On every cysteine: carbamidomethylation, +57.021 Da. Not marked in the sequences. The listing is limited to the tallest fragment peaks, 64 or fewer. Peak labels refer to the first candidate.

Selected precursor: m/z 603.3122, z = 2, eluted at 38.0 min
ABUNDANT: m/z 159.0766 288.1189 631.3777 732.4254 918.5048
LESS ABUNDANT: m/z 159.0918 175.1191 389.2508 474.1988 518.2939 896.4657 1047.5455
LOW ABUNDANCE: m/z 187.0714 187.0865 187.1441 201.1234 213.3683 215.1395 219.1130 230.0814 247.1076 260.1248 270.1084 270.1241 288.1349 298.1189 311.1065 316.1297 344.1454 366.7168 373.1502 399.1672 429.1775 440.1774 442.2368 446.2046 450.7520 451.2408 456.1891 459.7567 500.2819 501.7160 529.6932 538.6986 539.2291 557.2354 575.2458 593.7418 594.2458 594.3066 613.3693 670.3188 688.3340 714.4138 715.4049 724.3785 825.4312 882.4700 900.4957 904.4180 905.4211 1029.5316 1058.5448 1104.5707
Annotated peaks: 175.1191 is y1 +R; 389.2508 is y2 +K[hydroxyisobutyryl]; 518.2939 is y3 +E; 631.3777 is y4 +L; 732.4254 is y5 +T; 366.7168 is y5++; 918.5048 is y6 +W; 459.7567 is y6++; 1047.5455 is y7 +E; 1104.5707 is y8 +G; 159.0766 is b2 +TG; 288.1189 is b3 +E; 474.1988 is b4 +W; 575.2458 is b5 +T; 688.3340 is b6 +L; 500.2819 is y3-H2O; 613.3693 is y4-H2O; 714.4138 is y5-H2O; 715.4049 is y5-NH3; 900.4957 is y6-H2O; 450.7520 is y6-H2O++; 451.2408 is y6-NH3++; 1029.5316 is y7-H2O; 270.1084 is b3-H2O; 456.1891 is b4-H2O; 557.2354 is b5-H2O; 670.3188 is b6-H2O; 260.1248 is a3; 446.2046 is a4; 594.3066 is precursor-H2O++; 187.0714 is int. GE; 187.1441 is int. TL-CO; 215.1395 is int. TL; 270.1241 is int. WT-H2O; 288.1349 is int. WT; 298.1189 is int. EW-H2O; 316.1297 is int. EW; 373.1502 is int. GEW; 159.0918 is imm(W)
What it could be:
1. TGEWTLEK[hydroxyisobutyryl]R (prob. 0.90)
Elemental formula: C53H84N14O18; Error: +0.9 ppm; Cleavages seen: 8 of 8; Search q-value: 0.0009; Precursor neutral mass: 1204.610 Da

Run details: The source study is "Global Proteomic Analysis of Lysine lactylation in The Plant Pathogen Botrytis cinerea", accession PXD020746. Experimental condition: organism: Botrytis cinerea; strain: B05.10; material: mycelium; genotype: wild type; medium: YEPD; extract: anti-lactyllysine enriched tryptic peptides. Enzymatic digestion was performed using trypsin. Instrument: Q Exactive HF; fragmentation: HCD.